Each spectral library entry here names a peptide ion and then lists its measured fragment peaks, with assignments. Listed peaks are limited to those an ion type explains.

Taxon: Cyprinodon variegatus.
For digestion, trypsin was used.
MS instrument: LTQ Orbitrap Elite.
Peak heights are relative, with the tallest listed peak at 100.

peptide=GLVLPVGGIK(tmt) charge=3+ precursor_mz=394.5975
143.118	13	a2
171.113	4	b2
214.119	2	int VGG
230.170	92	cleaved tag
376.276	100	y1
452.320	4	a5
480.313	24	b5
489.360	24	y2
546.381	80	y3
608.409	17	a7
636.404	5	b7
693.425	8	b8
702.471	9	y5
Confidence: 95%

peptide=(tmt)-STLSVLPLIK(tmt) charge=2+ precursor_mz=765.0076
230.170	77	cleaved tag
289.207	8	a1
317.202	18	b1
324.228	6	int LPL
376.276	45	y1
390.255	13	a2
418.250	27	b2
489.359	22	y2
503.338	10	a3
531.333	30	b3
590.367	9	a4
600.355	13	b4-H2O
602.442	5	y3
618.366	100	b4
689.438	20	a5
699.422	16	b5-H2O
699.496	84	y4
717.433	75	b5
812.579	21	y5
830.517	47	b6
Confidence: 99%

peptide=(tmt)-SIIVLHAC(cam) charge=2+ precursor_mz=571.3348
110.071	100	immonium H
133.043	1	immonium C(cam)
179.049	12	y1
181.109	7	int HA-CO
209.103	13	int HA
223.155	2	int LH-CO
230.170	21	cleaved tag
250.086	7	y2
251.151	4	int LH
289.208	2	a1
317.202	15	b1
322.188	1	int LHA
350.219	1	int VLH
387.145	6	y3
402.291	9	a2
430.286	50	b2
500.227	1	y4
515.376	11	a3
543.370	97	b3
614.443	9	a4
642.438	94	b4
727.525	3	a5
755.522	26	b5
Confidence: 99%

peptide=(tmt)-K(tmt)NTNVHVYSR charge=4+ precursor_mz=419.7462
110.071	50	immonium H
136.076	6	immonium Y
158.092	5	y1-NH3
175.119	11	y1
209.140	6	int VH-CO
216.097	2	int NT
230.170	12	cleaved tag
235.144	3	int VY-CO
237.135	4	int VH
245.125	7	y2-NH3
262.151	3	y2
263.139	2	int VY
294.217	4	b1^2
351.239	6	b2^2
392.758	3	b3-H2O^2
407.204	2	y3-H2O
408.188	5	y3-NH3
425.214	24	y3
524.282	33	y4
661.340	18	y5
774.522	20	a3
802.518	27	b3
916.558	100	b4
987.634	23	a5
1015.627	12	b5
Confidence: 99%

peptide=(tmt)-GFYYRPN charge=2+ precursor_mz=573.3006
112.087	15	immonium R-NH3
120.081	20	immonium F
133.061	6	y1
136.076	100	immonium Y
213.087	14	y2-NH3
230.113	44	y2
230.170	42	cleaved tag
287.192	24	b1
369.187	11	y3-NH3
406.265	25	a2
434.260	67	b2
458.748	6	b5^2
569.328	32	a3
597.323	80	b3
732.389	25	a4
760.384	18	b4
859.413	10	y6
899.461	8	b5-NH3
1013.534	6	b6
1145.593	17	p
Confidence: 98%

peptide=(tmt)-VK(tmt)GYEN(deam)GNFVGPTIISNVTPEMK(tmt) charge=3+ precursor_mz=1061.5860
120.081	4	immonium F
155.082	2	int GP
171.113	2	int PT-CO
181.097	4	int PT-H2O
199.108	3	int PT
202.083	2	int SN
227.102	2	int PE
230.170	15	cleaved tag
238.119	4	int GPT-H2O
256.129	5	int GPT
312.192	2	int PTI
315.167	2	int ISN
329.239	3	b1
369.214	2	int GPTI
376.276	7	y1
507.317	7	y2
636.357	2	y3
652.354	2	b8-H2O^2
686.497	2	b2
733.411	35	y4
770.934	2	y12-H2O^2
834.459	14	y5
878.586	2	a4
906.577	2	b4
1047.568	3	y7
1134.599	9	y8
1150.644	23	b6
1207.671	9	b7
1321.715	100	b8
1440.783	34	a9
1468.776	51	b9
1539.848	3	a10
1567.839	15	b10
1624.871	14	b11
Confidence: 98%